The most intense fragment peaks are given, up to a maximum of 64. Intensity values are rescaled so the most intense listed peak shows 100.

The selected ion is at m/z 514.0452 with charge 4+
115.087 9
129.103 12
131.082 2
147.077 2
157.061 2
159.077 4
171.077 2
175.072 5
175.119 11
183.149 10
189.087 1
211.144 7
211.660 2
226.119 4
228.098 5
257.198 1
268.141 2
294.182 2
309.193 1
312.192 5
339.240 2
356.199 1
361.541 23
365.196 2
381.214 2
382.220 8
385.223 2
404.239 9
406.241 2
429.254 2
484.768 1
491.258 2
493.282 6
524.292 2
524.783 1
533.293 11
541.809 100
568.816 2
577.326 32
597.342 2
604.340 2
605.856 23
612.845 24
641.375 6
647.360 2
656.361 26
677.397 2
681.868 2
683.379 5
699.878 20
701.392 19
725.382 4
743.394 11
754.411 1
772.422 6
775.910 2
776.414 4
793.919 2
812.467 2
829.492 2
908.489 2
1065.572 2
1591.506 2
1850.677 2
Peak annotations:
541.809 y9^2
577.326 y10^2
656.361 y12^2
612.845 y11^2
361.541 y9^3
699.878 y13^2
701.392 y6
129.103 b2^2
533.293 y9-17^2
743.394 y14^2
175.119 y1
183.149 int. PL-28
382.220 int. PQR
211.144 int. PL
493.282 y8^2
683.379 y6-18
312.192 int. PLT
175.072 int. SS
159.077 int. SA
226.119 int. PQ
385.223 y10^3
647.360 y12-18^2
491.258 y4
793.919 y15^2
604.340 y5
171.077 int. TS-18
131.082 int. SA-28
429.254 y7^2
294.182 int. PLT-18
147.077 int. SS-28
157.061 int. SS-18
568.816 y10-17^2
406.241 b8-18^2
339.240 int. KPL
257.198 b2
189.087 int. TS
484.768 y8-17^2
Peptide call: KKPLTSSSAAPQRPISTQR
Assignment confidence: 99%
Other possibilities: none in contention
Formula: C87H153N29O28; Explained intensity: 79%; Source protein: Microtubule-associated protein RP/EB family member 1 (MAPRE1, Q15691); Observed mass: 2052.152 Da; Residues whose order the peaks leave open: P3-L4, S16-Q18

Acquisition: The sample was sourced from Homo sapiens. Frag. method: HCD.